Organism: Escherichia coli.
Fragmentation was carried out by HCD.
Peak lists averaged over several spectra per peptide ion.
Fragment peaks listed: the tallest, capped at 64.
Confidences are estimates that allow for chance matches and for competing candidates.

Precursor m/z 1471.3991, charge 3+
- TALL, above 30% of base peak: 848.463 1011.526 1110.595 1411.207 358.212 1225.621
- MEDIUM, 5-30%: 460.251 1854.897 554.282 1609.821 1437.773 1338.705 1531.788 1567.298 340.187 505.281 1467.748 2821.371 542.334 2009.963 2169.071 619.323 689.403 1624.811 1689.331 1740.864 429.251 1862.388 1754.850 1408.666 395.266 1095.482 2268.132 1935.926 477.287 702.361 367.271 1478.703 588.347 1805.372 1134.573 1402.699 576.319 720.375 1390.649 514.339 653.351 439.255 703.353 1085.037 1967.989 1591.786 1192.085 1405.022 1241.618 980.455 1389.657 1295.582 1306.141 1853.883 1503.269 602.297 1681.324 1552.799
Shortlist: {"IAPIFFNTMEDAGALPIEVDVSNLNMGDVIDVYPYKGEVR": "99%"}
PTMs: none; Chemical formula: C199H307N47O62S2; Calculated mass: 4411.1756 Da; Share of listed intensity explained: 88%; Taxon: Escherichia coli; Stretches of unproven order: I1-I4, P16-I17, S22-N23, P34-Y35, G37-R40
Peak annotations: PIE internal 340.187, PIF internal 358.212, a4 367.271, b4 395.266, APIF internal 429.251, PIEV internal 439.255, y4 460.251, PIFF internal 505.281, a5 514.339, b5 542.334, PIEVD internal 554.282, y5 588.347, PIFFN internal 619.323, PIEVDV internal 653.351, b6 689.403, PIFFNT internal 720.375, y7 848.463, y8 1011.526, y19^2 1085.037, y9 1110.595, y20^2 1134.573, y21^2 1192.085, y10 1225.621, y22^2 1241.618, y23^2 1306.141, y11 1338.705, b13-H2O 1389.657, b13-H2O 13C 1390.649, y25-NH3^2 1402.699, y25^2 1411.207, y12 1437.773, y26^2 1467.748, b14 1478.703, y27^2 1503.269, y28^2 1531.788, y13 1552.799, y29^2 1567.298, b15 1591.786, y14 1609.821, y30^2 1624.811, y31^2 1689.331, y15 1740.864, y32^2 1754.850, y33^2 1805.372, y34-NH3^2 1853.883, y16 1854.897, y34^2 1862.388, y35^2 1935.926, y17 1967.989, y19 2169.071, y20 2268.132